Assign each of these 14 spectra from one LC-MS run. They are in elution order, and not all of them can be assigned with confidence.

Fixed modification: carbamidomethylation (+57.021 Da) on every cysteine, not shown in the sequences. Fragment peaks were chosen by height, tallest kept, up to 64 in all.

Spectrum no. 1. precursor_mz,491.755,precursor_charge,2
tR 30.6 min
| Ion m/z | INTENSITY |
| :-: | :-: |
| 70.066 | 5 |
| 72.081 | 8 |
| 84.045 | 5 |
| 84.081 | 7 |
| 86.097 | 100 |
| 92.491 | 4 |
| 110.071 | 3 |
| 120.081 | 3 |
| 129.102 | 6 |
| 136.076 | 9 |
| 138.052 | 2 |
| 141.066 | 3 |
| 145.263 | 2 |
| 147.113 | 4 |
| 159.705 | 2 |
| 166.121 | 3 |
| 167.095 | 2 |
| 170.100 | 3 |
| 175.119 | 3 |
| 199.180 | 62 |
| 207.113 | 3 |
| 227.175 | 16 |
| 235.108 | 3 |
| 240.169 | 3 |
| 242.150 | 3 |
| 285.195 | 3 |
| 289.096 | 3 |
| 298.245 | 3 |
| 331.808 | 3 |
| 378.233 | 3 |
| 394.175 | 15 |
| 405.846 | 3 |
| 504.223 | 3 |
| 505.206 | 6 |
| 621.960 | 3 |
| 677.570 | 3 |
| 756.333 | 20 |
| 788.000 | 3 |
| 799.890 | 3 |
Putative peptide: LLAYQCSK [85%]
Backbone bonds with an ion: 3 of 7
Neutral mass: 981.495 Da
Stretches of unproven order: A3-Q5, C6-S7
Fragment assignments: Imm-L/I 86.097, a2 199.180, y6 756.333, b2 227.175, y3 394.175, Imm-Y 136.076, Imm-K-17 84.081, y4-17 505.206, y1-18 129.102, Imm-Q-17 84.045, y1 147.113, y4-18 504.223, int QC 289.096, int AY-28 207.113, int AY 235.108

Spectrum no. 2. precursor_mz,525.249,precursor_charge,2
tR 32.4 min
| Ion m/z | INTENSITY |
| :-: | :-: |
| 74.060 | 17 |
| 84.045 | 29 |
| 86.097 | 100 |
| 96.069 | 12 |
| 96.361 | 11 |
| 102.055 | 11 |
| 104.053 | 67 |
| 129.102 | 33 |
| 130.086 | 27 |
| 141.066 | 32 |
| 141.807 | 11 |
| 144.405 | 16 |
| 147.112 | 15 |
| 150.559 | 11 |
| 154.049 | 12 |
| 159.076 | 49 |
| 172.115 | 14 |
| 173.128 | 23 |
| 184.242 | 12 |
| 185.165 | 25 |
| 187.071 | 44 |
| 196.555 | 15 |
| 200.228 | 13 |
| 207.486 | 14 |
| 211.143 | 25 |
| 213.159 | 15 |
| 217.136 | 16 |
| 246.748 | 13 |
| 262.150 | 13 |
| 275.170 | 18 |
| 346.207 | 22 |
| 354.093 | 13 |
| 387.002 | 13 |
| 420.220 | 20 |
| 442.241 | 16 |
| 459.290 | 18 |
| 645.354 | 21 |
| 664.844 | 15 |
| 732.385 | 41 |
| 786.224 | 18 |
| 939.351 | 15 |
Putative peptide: GEMSADLAGAK [99%]
Backbone bonds with an ion: 7 of 10
Neutral mass: 1048.483 Da
Stretches of unproven order: G1-E2, A5-D6, G9-A10
Fragment assignments: Imm-L/I 86.097, Imm-M 104.053, a2 159.076, b2 187.071, y8 732.385, y1-18 129.102, Imm-E-18 84.045, y1-17 130.086, y4 346.207, y7 645.354, y5 459.290, y3 275.170, y1 147.112, Imm-E 102.055

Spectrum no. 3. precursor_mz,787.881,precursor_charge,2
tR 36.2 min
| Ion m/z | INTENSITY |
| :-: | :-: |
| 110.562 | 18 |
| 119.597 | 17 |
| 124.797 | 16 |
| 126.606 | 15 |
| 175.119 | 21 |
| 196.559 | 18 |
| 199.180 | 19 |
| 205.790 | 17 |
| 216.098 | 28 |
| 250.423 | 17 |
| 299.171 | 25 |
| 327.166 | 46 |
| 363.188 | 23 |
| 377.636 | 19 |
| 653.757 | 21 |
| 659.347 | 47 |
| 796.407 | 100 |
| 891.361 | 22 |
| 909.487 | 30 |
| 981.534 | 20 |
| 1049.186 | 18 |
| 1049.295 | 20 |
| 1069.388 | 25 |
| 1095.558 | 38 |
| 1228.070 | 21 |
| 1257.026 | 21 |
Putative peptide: TNTYDAIHGQAIDR [90%]
Backbone bonds with an ion: 6 of 13
Neutral mass: 1573.747 Da
Stretches of unproven order: T1-N2, T3-Y4, D5-A6, G9-D13
Fragment assignments: y7 796.407, y6 659.347, y10 1095.558, y8 909.487, b2 216.098, y1 175.119

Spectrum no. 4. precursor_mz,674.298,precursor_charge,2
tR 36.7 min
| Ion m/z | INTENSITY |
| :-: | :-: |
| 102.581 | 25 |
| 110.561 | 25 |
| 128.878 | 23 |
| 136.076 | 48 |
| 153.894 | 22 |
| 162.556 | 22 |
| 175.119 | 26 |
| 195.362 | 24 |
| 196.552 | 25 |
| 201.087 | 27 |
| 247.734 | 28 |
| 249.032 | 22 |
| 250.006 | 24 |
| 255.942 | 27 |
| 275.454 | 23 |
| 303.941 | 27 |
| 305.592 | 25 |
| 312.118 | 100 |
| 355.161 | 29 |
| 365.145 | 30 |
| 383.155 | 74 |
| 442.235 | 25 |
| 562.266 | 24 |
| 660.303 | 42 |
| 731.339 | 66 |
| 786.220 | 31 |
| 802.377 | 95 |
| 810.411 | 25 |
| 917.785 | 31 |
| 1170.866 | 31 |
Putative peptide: (-17.03)-QAEAYAANENQR [99%]
Backbone bonds with an ion: 6 of 11
Neutral mass: 1346.581 Da
Stretches of unproven order: Q1-E3, N8-Q11
Fragment assignments: b3 312.118, y7 802.377, b4 383.155, y6 731.339, Imm-Y 136.076, y5 660.303, b4-18 365.145, a4 355.161, int AE 201.087, y1 175.119

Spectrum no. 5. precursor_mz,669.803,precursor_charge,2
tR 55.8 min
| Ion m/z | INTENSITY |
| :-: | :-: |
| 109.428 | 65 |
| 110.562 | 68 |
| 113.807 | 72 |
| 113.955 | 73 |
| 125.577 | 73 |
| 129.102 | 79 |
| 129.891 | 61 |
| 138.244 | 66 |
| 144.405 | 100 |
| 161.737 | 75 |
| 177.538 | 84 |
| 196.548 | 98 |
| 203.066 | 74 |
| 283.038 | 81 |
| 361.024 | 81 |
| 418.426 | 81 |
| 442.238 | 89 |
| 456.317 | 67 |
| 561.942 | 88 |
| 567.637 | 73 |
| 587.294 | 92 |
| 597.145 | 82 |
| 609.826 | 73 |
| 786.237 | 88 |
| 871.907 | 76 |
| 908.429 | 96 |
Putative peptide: DSLDSSFTHAMK [90%]
Backbone bonds with an ion: 3 of 11
Neutral mass: 1337.591 Da
Stretches of unproven order: D1-S2, L3-D4, S5-F7, T8-K12
Fragment assignments: y8 908.429, y5 587.294, y1-18 129.102, b2 203.066

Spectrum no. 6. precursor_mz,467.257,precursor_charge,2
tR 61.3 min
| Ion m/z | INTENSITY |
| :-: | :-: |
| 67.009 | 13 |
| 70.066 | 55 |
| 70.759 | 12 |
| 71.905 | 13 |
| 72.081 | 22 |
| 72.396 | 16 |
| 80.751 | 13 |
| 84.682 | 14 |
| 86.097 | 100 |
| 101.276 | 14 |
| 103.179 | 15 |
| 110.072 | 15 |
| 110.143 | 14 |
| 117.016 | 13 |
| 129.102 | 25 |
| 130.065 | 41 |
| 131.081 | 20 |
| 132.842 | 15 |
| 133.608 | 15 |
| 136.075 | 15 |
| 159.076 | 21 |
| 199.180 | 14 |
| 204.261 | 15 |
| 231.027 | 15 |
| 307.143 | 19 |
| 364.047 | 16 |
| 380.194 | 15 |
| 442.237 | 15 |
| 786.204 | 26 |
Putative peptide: SALLELCK [90%]
Backbone bonds with an ion: 2 of 7
Neutral mass: 932.499 Da
Stretches of unproven order: S1-A2, L3-L6, C7-K8
Fragment assignments: Imm-L/I 86.097, y1-18 129.102, b2 159.076, a2 131.081, y2 307.143

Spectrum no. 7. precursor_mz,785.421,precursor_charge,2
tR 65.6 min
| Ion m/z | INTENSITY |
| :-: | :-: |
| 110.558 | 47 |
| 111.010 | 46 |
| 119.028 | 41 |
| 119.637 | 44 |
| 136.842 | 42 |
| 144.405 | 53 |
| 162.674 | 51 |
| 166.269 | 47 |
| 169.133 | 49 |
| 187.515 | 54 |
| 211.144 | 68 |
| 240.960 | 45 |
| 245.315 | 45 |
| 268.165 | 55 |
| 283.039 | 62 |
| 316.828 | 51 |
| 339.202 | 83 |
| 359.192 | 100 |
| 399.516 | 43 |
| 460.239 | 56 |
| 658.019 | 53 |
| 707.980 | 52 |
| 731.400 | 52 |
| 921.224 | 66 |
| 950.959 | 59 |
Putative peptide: LPVAAVCQVTATPDK [90%]
Backbone bonds with an ion: 4 of 14
Neutral mass: 1568.827 Da
Stretches of unproven order: L1-P2, V3-Q8, V9-A11, P13-K15
Fragment assignments: y3 359.192, int PVAA 339.202, b2 211.144, y4 460.239, int PVA 268.165, y7 731.400

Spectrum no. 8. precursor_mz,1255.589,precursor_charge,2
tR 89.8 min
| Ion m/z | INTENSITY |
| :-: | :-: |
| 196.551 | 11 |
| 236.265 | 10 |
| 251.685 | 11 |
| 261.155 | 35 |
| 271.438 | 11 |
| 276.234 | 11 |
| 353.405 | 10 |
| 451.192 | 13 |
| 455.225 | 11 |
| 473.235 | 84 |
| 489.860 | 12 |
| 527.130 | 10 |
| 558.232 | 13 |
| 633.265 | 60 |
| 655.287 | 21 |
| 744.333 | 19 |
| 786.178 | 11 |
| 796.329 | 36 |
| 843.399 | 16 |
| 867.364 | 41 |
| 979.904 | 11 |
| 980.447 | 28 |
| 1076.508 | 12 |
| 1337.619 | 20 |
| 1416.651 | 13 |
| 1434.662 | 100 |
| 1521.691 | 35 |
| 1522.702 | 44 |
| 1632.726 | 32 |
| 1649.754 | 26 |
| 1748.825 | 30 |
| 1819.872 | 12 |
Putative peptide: SVSGCSLAVQSPGGSGVLAYCPDGGK [90%]
Backbone bonds with an ion: 12 of 25
Neutral mass: 2509.163 Da
Stretches of unproven order: S1-L7, G13-V17, P22-D23, G24-K26
Fragment assignments: y15 1434.662, y5 473.235, y6 633.265, y16 M+1 1522.702, y8 867.364, y7 796.329, y16 1521.691, y3 261.155, y17-17 1632.726, y18 1748.825, y9 980.447, y17 1649.754, y14 1337.619, b8-18 744.333, b9-18 843.399, y15-18 1416.651, b11 1076.508, y19 1819.872, y5-18 455.225

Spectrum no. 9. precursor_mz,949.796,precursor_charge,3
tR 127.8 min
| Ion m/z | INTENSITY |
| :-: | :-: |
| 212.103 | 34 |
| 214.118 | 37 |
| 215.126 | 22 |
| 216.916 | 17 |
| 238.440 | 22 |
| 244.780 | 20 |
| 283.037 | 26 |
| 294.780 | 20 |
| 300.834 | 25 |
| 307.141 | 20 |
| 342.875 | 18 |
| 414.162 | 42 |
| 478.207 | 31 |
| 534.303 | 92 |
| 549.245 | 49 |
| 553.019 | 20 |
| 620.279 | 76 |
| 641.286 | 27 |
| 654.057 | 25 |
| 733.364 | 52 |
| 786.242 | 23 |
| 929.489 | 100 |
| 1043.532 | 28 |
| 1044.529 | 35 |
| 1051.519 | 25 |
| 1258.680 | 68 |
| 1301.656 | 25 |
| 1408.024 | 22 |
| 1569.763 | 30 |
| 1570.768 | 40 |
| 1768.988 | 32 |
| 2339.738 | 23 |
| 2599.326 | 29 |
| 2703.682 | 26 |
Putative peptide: NVASLGGNIMSAYPNSDLNPVLAAGNCK [90%]
Backbone bonds with an ion: 10 of 27
Neutral mass: 2846.366 Da
Stretches of unproven order: N1-V2, A3-S11, A12-Y13, P14-L18, P20-V21, G25-N26, C27-K28
Fragment assignments: y9 929.489, y6 620.279, y7 733.364, y5 549.245, int PNSD 414.162, y15 M+1 1570.768, b2 214.118, b11 1044.529, y4 478.207, y15 1569.763, y10 1043.532, int PNSDLN 641.286, y2 307.141

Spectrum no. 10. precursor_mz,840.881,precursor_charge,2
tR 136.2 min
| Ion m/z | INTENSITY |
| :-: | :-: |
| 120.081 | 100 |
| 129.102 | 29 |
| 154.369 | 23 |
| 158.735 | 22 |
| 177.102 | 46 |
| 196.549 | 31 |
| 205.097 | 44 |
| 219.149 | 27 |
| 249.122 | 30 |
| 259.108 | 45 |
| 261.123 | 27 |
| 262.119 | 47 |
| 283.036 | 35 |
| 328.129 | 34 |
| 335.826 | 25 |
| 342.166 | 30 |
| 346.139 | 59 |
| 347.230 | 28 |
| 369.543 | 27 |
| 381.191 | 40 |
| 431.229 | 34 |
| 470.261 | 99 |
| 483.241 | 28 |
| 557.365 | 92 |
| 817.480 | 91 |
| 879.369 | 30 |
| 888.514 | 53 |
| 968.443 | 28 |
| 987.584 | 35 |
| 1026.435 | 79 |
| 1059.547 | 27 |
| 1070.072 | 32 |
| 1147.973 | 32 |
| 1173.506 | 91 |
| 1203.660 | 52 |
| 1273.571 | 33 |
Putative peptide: GFGFVFFEDNDSATK [90%]
Backbone bonds with an ion: 5 of 14
Neutral mass: 1679.747 Da
Stretches of unproven order: G1-F2, F4-V5, E8-K15
Fragment assignments: Imm-F 120.081, y10 1173.506, y9 1026.435, b3 262.119, a2 177.102, b2 205.097, y8 879.369, y1-18 129.102

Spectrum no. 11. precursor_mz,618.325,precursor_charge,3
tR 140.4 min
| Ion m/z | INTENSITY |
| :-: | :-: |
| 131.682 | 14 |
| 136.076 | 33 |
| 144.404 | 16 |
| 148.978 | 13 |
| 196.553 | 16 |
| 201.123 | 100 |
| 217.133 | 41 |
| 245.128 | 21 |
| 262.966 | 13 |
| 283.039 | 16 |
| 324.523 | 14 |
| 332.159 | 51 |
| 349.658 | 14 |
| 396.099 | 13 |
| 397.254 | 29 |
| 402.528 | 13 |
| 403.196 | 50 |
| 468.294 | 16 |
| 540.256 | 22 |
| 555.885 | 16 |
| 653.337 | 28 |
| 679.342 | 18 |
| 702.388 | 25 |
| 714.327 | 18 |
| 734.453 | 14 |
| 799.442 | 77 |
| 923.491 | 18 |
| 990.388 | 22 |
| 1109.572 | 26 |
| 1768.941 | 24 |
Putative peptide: DIPFSAIYFPAYAHLK [90%]
Backbone bonds with an ion: 5 of 15
Neutral mass: 1851.953 Da
Stretches of unproven order: D1-I7, Y8-F9, A11-Y12, H14-K16
Fragment assignments: a2 201.123, y7 799.442, int PFS 332.159, int PFSA 403.196, Imm-Y 136.076, y3 397.254, int PAYAHL 653.337, y9 1109.572, y6 702.388, int PAYAH 540.256, int PFSAIY 679.342, y4 468.294

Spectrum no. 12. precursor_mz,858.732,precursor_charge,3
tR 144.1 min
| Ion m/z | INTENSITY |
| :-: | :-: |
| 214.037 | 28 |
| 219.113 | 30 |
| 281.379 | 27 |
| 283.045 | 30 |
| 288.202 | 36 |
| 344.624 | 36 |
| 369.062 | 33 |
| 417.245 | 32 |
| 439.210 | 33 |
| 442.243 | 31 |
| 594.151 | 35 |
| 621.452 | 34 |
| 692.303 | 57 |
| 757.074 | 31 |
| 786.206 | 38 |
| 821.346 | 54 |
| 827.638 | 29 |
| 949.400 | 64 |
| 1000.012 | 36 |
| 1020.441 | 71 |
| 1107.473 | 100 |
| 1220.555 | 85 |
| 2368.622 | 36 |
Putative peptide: YMQDGYVVLDGLLSAQECDELR [90%]
Backbone bonds with an ion: 8 of 21
Neutral mass: 2573.174 Da
Stretches of unproven order: Y1-L12, C18-D19, L21-R22
Fragment assignments: y9 1107.473, y10 1220.555, y8 1020.441, y7 949.400, y5 692.303, y6 821.346, y2 288.202, y3 417.245

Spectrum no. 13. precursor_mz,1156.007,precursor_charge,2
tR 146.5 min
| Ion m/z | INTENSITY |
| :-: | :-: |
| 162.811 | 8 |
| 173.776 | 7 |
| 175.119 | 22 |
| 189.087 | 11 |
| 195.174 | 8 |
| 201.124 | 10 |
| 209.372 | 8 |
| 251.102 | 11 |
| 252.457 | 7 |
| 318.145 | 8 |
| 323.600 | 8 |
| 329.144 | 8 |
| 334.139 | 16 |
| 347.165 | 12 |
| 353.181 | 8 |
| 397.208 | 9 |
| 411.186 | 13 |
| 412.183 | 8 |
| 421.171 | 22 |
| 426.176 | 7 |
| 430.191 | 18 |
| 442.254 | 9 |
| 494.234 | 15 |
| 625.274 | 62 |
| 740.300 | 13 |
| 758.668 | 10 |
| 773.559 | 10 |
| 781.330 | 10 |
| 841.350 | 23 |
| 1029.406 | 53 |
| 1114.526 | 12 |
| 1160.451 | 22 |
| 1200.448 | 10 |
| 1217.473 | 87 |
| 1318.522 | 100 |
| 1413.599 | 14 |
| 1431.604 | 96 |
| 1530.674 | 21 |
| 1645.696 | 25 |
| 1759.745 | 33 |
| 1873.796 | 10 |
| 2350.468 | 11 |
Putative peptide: TSYSLNDVLTGMGMTDMFGDR [99%]
Backbone bonds with an ion: 15 of 20
Neutral mass: 2309.999 Da
Stretches of unproven order: T1-S2, Y3-L5, G13-M14, G19-D20
Fragment assignments: y12 1318.522, y13 1431.604, y11 1217.473, y5 625.274, y9 1029.406, y16 1759.745, y15 1645.696, y7 841.350, y10 1160.451, y1 175.119, b4-18 421.171, y14 1530.674, int SLND 430.191, b3-18 334.139, y4 494.234, y13-18 1413.599, y6 740.300, y3 347.165, b2 189.087, int SY 251.102, int SL 201.124, y11-17 1200.448, b7 781.330, int NDV 329.144

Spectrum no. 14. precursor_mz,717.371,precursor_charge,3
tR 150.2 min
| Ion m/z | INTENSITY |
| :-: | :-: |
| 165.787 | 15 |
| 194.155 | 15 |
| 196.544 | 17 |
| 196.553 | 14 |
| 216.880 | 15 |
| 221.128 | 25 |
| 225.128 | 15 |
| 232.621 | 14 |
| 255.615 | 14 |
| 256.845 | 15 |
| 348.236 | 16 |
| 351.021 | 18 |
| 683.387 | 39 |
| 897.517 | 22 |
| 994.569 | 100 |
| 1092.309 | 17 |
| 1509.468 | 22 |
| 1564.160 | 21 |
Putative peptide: TFSLADVCVYPTIFTIFR [60%]
Neutral mass: 2149.091 Da
Fragment assignments: y8 994.569, y5 683.387, a2 221.128, y7 897.517

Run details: Taxon: Sparus aurata. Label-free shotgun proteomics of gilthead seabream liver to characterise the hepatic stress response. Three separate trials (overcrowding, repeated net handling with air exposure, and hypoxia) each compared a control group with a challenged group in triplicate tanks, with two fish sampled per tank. Sample conditions: material: liver; trial: net handling; time: 45 days. The enzyme used for digestion was trypsin. Measured on Q Exactive.